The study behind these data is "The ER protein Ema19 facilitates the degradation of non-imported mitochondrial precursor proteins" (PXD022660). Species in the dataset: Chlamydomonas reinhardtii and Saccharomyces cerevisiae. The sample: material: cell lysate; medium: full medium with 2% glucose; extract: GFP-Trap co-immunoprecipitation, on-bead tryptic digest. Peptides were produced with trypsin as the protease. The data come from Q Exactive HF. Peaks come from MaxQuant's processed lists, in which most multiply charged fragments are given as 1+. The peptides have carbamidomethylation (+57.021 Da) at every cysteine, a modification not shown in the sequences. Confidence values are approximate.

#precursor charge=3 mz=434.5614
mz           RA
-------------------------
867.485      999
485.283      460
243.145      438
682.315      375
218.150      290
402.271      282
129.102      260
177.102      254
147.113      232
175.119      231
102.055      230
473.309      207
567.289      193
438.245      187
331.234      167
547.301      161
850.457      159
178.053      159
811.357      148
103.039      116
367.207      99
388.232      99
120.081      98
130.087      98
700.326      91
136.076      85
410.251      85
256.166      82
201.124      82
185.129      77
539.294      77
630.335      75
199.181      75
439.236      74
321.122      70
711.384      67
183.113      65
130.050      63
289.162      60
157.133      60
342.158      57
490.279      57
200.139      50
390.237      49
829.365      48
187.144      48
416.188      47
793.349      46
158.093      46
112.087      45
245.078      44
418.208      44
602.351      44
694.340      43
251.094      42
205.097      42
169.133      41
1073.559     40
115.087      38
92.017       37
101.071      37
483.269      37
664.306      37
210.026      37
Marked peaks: y1+ 147.113; y2+ 218.150; y3+ 331.234; y4+ 402.271; y5+ 473.309; y6+ 602.351; y10+ 1073.559; b6+ 700.326; b7+ 829.365; y1-H2O+ 129.102; y1-NH3+ 130.087; y2-H2O+ 200.139; b3-H2O+ 367.207; b4-H2O+ 438.245; b5-H2O+ 567.289; b6-H2O+ 682.315; b6-NH3++ 342.158; b7-H2O+ 811.357; a1+ 102.055; a2+ 201.124; internal-AAL 256.166; imm. R-NH3 112.087
Sequence: EVRAEDEAALAK
Probability: 0.99
Modified residues: none; Elemental formula: C54H92N16O21; Theoretical neutral mass: 1300.6623 Da; Cleavages seen: 7 of 11; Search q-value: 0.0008; Measured neutral mass: 1300.662 Da; Termini: one end was not made by the enzyme; Order not shown by the fragments: E1-V2, R3-D6